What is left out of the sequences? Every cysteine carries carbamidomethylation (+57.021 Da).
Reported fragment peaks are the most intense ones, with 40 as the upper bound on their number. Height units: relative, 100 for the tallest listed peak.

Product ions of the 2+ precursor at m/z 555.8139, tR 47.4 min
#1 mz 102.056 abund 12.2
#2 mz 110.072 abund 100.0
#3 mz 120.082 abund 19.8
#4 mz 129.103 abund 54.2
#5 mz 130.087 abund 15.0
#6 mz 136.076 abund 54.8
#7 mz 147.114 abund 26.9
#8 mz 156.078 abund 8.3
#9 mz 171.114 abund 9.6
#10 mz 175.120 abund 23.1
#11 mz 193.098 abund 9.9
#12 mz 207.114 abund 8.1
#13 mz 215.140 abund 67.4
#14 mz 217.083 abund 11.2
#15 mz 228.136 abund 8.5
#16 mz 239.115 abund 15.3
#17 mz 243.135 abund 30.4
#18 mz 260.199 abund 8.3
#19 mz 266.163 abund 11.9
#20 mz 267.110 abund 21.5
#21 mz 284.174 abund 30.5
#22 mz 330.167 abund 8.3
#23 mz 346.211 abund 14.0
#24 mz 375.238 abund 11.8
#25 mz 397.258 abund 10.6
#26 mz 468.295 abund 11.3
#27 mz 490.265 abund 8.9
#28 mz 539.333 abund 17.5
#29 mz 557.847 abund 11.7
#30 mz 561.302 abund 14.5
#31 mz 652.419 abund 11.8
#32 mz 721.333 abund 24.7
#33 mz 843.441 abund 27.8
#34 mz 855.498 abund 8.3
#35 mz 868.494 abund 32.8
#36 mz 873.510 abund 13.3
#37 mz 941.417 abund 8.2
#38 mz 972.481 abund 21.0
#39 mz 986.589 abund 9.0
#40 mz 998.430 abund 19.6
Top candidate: LESELAALHK [secure, 99%]
PTMs: none
Bonds covered: 8 of 9
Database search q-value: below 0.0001
Source protein: 5-aminolevulinate synthase, mitochondrial (HEM1, O94069)
Residues: 185-194
Species: Candida albicans
Measured neutral mass: 1109.613 Da
Order taken from the database: L1-E2
Fragment assignments: y1 at 147.11, y2 at 284.17, y3 at 397.26, y4 at 468.30, y5 at 539.33, y6 at 652.42, y8 at 868.49, b2 at 243.14, b3 at 330.17, y1-H2O at 129.10, y1-NH3 at 130.09, y2-H2O at 266.16, y9-H2O++ at 490.27, a2 at 215.14, internal-ES at 217.08, immonium E at 102.06, immonium H at 110.07

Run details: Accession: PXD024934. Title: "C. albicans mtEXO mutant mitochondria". The sample is from Candida albicans. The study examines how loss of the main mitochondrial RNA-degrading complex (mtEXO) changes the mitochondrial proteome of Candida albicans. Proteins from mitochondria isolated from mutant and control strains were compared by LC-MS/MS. Experimental condition: material: isolated mitochondria; extract: FASP trypsin digest. The digestion used trypsin. Fragmentation by HCD; spectra measured on LTQ Orbitrap Elite.